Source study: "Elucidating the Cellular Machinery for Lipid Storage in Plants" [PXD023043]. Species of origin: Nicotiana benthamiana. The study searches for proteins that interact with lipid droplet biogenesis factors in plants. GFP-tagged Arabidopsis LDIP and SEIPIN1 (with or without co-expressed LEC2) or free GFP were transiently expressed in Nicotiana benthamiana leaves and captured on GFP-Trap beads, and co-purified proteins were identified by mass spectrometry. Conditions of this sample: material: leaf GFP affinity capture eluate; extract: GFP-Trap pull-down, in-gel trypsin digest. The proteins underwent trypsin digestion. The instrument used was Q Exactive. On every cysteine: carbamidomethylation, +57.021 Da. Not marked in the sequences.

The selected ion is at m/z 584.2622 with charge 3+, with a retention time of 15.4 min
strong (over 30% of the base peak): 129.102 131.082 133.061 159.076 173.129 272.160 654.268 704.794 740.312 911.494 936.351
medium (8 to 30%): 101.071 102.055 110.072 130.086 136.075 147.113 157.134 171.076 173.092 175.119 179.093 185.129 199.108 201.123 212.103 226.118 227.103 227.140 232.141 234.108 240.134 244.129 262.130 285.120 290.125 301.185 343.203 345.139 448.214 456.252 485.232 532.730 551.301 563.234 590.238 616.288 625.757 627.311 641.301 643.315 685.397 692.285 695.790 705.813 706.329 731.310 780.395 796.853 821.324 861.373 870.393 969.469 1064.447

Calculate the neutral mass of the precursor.
By the relation M = (m/z − 1.00728) × 3, M is 1749.765 Da.

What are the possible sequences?
SAIATGADKDEEDSEGR (prob. 99%)

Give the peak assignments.
102.06 immonium E | 131.08 a2 | 157.13 internal AI-CO | 159.08 b2 | 173.09 internal AT | 175.12 y1 | 185.13 internal AI | 232.14 y2 | 244.13 internal DK | 272.16 b3 | 345.14 internal TGAD | 448.21 y4 | 532.73 y9++ | 563.23 y5 | 590.24 y10++ | 625.76 y11++ | 654.27 y12++ | 692.29 y6 | 704.79 y13++ | 731.31 y14-H2O++ | 740.31 y14++ | 796.85 y15++ | 821.32 y7 | 936.35 y8 | 1064.45 y9